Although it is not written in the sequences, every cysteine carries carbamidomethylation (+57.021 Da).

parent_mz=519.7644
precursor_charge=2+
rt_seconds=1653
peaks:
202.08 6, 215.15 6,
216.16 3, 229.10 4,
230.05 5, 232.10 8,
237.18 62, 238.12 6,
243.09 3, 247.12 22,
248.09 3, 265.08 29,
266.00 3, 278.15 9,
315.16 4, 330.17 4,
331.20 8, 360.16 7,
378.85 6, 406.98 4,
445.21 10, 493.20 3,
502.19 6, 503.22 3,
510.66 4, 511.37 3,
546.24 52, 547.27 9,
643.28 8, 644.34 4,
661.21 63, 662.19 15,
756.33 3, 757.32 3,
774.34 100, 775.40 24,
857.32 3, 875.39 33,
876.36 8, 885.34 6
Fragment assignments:
- y2 +GR, 232.10
- y3 +V, 331.20
- y4 +N, 445.21
- y5 +T, 546.24
- y6 +D, 661.21
- y7 +L, 774.34
- y8 +T, 875.39
- b2 +YT, 265.08
- b4 +LD, 493.20
- y2-17, 215.15
- y6-18, 643.28
- y7-18, 756.33
- y7-17, 757.32
- y8-18, 857.32
- b2-18, 247.12
- b3-18, 360.16
- a2, 237.18
- y5+i, 547.27
- y6+i, 662.19
- y7+i, 775.40
- y8+i, 876.36
What it could be:
- YTLDTNVGR (very strong)
Modified residues: none
Molecular formula: C44H71N13O16
Calculated mass: 1037.5142 Da
Error: +0.1 ppm
Bond coverage: 7 of 8
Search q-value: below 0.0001
Protein: Probable NADH-dependent butanol dehydrogenase 2 (yugK, O05240)
Position in protein: 295-303
Organism: Bacillus subtilis
Observed mass: 1037.514 Da
Order not fixed by the main ion series: G8-R9

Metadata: The biological material was derived from Bacillus subtilis subsp. subtilis NCIB 3610 = ATCC 6051 = DSM 10. Sample conditions: strain: NCIB 3610; material: pellicle biofilm cells; time: 32 h. Digest: trypsin. The experiment used HCD for fragmentation. The fragment scans are low resolution (about ±0.5 m/z).